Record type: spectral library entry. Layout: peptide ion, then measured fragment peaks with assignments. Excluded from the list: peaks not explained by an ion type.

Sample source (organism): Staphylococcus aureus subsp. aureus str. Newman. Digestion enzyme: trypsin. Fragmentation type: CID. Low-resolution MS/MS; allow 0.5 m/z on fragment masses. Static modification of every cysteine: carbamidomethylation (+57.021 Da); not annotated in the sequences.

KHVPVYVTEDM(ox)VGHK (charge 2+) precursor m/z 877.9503
347.2 = 80 = b3-H2O
365.2 = 152 = b3
366.3 = 19 = b3 iso1
561.3 = 57 = b5
587.4 = 58 = y5
695.9 = 28 = y12 2+
702.4 = 28 = y6
745.5 = 107 = y13 2+
804.9 = 193 = b14 2+ or y14-H2O 2+
805.6 = 67 = b7-H2O
814.2 = 514 = y14 2+
823.6 = 94 = b7
824.5 = 23 = b7 iso1
831.4 = 31 = y7
868.8 = 233 = precursor-H2O 2+
924.6 = 26 = b8
932.5 = 96 = y8
933.5 = 40 = y8 iso1
1168.7 = 70 = b10
1194.6 = 45 = y10
1195.8 = 28 = y10 iso1
1315.7 = 29 = b11
1390.7 = 999 = y12
1391.8 = 471 = y12 iso1
1414.7 = 20 = b12
1489.9 = 133 = y13
1490.9 = 51 = y13 iso1
Certainty: secure, 99%

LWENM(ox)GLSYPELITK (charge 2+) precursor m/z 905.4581
690.3 = 94 = b5
700.4 = 999 = y6
747.3 = 85 = b6
849.0 = 109 = y14 2+
860.4 = 161 = b7
863.5 = 558 = y7
864.6 = 250 = y7 iso1
947.6 = 89 = b8
950.6 = 981 = y8
951.5 = 98 = y8 iso1
1063.7 = 91 = y9
1110.6 = 203 = b9
1120.7 = 539 = y10
1381.7 = 280 = y12
1449.8 = 83 = b12
1510.9 = 204 = y13
1562.9 = 129 = b13
Certainty: secure, 99%

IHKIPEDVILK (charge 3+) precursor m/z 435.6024
129.1 = 57 = y1-H2O
147.1 = 52 = y1
251.2 = 207 = b2
379.3 = 80 = b3
398.1 = 883 = y10 3+
407.3 = 408 = y7 2+
417.4 = 198 = b7 2+
429.6 = 116 = precursor-H2O 3+
466.9 = 146 = b8 2+
472.3 = 122 = y4
473.5 = 43 = y4 iso1
492.4 = 104 = b4
523.5 = 415 = b9 2+
528.0 = 440 = y9 2+
580.0 = 150 = b10 2+
587.3 = 162 = y5
588.1 = 54 = y5 iso1
596.5 = 999 = y10 2+
813.5 = 152 = y7
814.5 = 87 = y7 iso1
926.7 = 56 = y8
Certainty: secure, 99%

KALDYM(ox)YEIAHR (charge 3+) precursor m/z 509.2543
175.2 = 87 = y1
248.7 = 62 = y4 2+
312.2 = 180 = y2
369.7 = 69 = b6 2+
383.2 = 579 = y3
384.3 = 81 = y3 iso1
394.7 = 113 = y6 2+
411.3 = 59 = b4-NH3
428.3 = 137 = b4
468.3 = 68 = y7 2+
496.3 = 670 = y4
497.5 = 299 = y4 iso1
503.3 = 63 = precursor-H2O 3+
516.0 = 65 = b8 2+
549.8 = 169 = y8 2+
573.4 = 71 = b5-H2O
574.4 = 163 = b5-NH3
591.4 = 178 = b5
607.3 = 125 = y9 2+ or y5-H2O
625.4 = 246 = y5
626.5 = 59 = y5 iso1
664.0 = 534 = y10 2+
667.6 = 230 = b11-H2O 2+
676.6 = 67 = b11 2+
690.5 = 104 = y11-H2O 2+
699.5 = 999 = y11 2+
738.4 = 252 = b6
788.5 = 226 = y6
789.4 = 62 = y6 iso1
901.5 = 117 = b7
1013.6 = 62 = b8-NH3
1030.5 = 145 = b8
Certainty: secure, 99%